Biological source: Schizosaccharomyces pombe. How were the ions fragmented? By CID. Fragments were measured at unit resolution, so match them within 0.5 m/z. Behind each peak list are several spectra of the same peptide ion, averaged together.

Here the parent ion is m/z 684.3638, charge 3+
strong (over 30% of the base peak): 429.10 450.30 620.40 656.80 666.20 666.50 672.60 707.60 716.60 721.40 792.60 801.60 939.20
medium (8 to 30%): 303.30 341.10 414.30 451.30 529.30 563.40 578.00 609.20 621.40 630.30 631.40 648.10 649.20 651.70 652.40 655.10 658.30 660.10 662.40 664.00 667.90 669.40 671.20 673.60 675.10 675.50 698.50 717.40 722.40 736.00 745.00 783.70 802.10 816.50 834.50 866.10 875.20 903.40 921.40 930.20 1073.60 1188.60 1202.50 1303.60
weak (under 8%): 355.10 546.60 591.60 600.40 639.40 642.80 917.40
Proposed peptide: GVEKPGSSTVTSSLTGIFQR (99%)
Mods: none
Calculated monoisotopic mass: 2050.0695 Da
Matched intensity: 55%
Backbone bonds with an ion: 9 of 19
Source protein: GTP cyclohydrolase 1 (SPAC17A5.13, O13774)
Position in protein: 201-220
Residues the ladder does not order: G1-K4, P5-S12
Marked peaks: 303.30 = y2 | 450.30 = y3 | 563.40 = y4 | 620.40 = y5 | 721.40 = y6 | 834.50 = y7 | 921.40 = y8 | 414.30 = b4 | 609.20 = b13^2+ | 666.20 = b14^2+ | 716.60 = b15^2+ | 745.00 = b16^2+ | 801.60 = b17^2+ | 939.20 = b19^2+ | 816.50 = y7-H2O | 600.40 = b13-H2O^2+ | 656.80 = b14-H2O^2+ | 707.60 = b15-H2O^2+ | 736.00 = b16-H2O^2+ | 792.60 = b17-H2O^2+ | 866.10 = b18-H2O^2+ | 930.20 = b19-H2O^2+ | 451.30 = y3 iso1 | 621.40 = y5 iso1 | 722.40 = y6 iso1